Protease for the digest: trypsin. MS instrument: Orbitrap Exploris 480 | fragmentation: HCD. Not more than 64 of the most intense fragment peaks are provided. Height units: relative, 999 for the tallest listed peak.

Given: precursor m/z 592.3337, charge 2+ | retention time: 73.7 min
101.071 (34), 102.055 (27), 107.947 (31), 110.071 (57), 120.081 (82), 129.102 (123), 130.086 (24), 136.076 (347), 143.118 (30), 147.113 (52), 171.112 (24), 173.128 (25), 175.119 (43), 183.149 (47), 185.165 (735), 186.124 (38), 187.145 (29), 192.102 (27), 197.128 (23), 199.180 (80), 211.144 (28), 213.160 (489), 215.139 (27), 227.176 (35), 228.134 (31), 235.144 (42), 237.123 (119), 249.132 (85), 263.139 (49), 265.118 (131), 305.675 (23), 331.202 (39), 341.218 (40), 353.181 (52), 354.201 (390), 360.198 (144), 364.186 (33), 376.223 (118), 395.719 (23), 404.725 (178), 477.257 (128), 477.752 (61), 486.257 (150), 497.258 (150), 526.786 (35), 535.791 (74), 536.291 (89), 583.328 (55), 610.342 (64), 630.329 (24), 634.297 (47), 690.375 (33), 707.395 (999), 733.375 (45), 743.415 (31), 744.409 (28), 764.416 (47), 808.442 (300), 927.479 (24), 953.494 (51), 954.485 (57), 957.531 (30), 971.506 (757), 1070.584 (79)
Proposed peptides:
  IVYTPLHGAGR	99%
Mods: none; Calculated mass: 1182.6509 Da; Precursor error: +1.6 ppm; Explained intensity: 80%; Backbone bonds with an ion: 8 of 10; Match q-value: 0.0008; Cleavage: one end was not made by the enzyme; Stretches of unproven order: G8-G10
Fragment annotation:
707.40,y7
971.51,y9
185.17,a2
213.16,b2
354.20,y7++
136.08,immonium Y
808.44,y8
404.73,y8++
497.26,y5
486.26,y9++
360.20,y4
265.12,internal YT
237.12,internal YT-CO
376.22,b3
536.29,y10++ isotope
249.13,y5++
535.79,y10++
610.34,y6
954.49,y9-NH3
110.07,immonium H
583.33,parent-H2O++
953.49,y9-H2O
263.14,internal VY
183.15,internal PL-CO
175.12,y1
235.14,internal VY-CO
526.79,y10-H2O++
364.19,internal VYT
211.14,internal PL
305.68,y6++
395.72,y8-H2O++